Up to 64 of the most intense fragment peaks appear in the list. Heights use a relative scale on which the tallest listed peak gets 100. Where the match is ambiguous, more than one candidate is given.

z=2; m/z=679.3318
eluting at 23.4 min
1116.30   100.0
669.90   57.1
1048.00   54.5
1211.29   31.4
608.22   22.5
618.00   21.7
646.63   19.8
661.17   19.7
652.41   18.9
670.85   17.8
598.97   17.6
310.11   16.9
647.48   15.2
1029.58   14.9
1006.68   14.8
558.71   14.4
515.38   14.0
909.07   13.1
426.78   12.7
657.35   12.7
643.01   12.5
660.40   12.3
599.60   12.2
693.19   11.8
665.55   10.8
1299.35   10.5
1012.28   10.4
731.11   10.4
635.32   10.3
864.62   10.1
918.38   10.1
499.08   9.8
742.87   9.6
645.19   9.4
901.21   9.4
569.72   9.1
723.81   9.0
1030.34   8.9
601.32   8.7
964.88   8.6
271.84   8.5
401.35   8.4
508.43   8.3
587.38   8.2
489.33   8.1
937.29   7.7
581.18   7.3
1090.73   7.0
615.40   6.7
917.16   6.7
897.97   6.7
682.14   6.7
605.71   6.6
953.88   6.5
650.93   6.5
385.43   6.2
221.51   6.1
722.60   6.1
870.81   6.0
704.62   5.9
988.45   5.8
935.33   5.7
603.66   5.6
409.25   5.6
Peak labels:
310.11	y2
901.21	y7
515.38	y8^2
1116.30	y9
558.71	y9^2
935.33	b9
1048.00	b10
1211.29	b11
1012.28	y8-NH3
917.16	b9-H2O
608.22	y10^2 or y5-NH3
669.90	p-H2O^2
Sequences that fit:
- AAVSQEM[Oxidation]MALYK, probability 0.70
- AAVSQEMM[Oxidation]ALYK, probability 0.30
The fragments leave the site open.
Protein's organism: Trichococcus patagoniensis

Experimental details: organism=Trichococcus patagoniensis. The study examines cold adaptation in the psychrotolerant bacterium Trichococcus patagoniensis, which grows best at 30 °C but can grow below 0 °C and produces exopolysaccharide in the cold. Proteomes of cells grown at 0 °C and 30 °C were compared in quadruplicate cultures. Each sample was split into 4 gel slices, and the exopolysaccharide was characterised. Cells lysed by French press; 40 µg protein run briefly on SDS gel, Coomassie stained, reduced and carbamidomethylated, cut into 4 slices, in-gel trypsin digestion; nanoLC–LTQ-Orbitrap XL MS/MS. Recorded for this sample: strain: DSM 18806T; material: cells; treatment: growth at 30 °C; extract: French press lysate, in-gel tryptic digest; fraction: gel slice c. The peptides result from digestion with trypsin. Ion dissociation was performed by CID. Fragments were measured at unit resolution, so match them within 0.5 m/z.